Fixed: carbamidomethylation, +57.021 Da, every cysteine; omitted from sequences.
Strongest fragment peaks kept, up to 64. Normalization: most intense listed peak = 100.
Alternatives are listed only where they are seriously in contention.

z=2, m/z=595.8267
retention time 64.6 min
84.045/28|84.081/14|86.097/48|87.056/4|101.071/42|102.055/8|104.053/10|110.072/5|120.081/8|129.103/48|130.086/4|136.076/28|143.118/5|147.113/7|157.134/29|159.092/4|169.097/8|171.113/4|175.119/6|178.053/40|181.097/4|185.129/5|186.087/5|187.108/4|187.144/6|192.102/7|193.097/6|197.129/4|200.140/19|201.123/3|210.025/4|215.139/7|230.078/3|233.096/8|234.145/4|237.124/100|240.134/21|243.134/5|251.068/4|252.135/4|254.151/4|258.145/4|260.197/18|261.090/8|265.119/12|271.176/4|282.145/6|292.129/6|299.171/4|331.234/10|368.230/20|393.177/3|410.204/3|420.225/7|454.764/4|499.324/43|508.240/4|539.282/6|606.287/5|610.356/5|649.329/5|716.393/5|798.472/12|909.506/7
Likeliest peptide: TYQGLEPAAKL
P(correct): 0.99
Modifications: none
Error: +3.8 ppm
Intensity explained: 55%
Cleavages seen: 5 of 10
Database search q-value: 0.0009
Neutral mass: 1189.639 Da
Residues the ladder does not order: T1-Y2, G4-E6, P7-A8, K10-L11
Fragment matches: 237.124 (a2) | 86.097 (L/I immonium) | 499.324 (y5) | 101.071 (Q immonium) | 136.076 (Y immonium) | 84.045 (E-H2O immonium) | 240.134 (int. PAA) | 368.230 (int. PAAK) | 260.197 (y2) | 84.081 (K-NH3 immonium) | 265.119 (b2) | 798.472 (y8) | 331.234 (y3) | 102.055 (E immonium) | 909.506 (y9-NH3) | 610.356 (y6-H2O) | 299.171 (int. QGL) | 454.764 (y9-H2O++) | 271.176 (int. AAK) | 393.177 (b3)

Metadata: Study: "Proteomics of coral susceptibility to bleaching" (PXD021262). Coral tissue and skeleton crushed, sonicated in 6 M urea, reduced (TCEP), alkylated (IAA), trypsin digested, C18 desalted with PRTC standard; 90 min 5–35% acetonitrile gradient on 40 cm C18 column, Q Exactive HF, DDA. Sample details: organism: Montipora capitata; material: coral tissue and skeletal matrix. Cleavage enzyme: trypsin. Precursor fragmentation: HCD.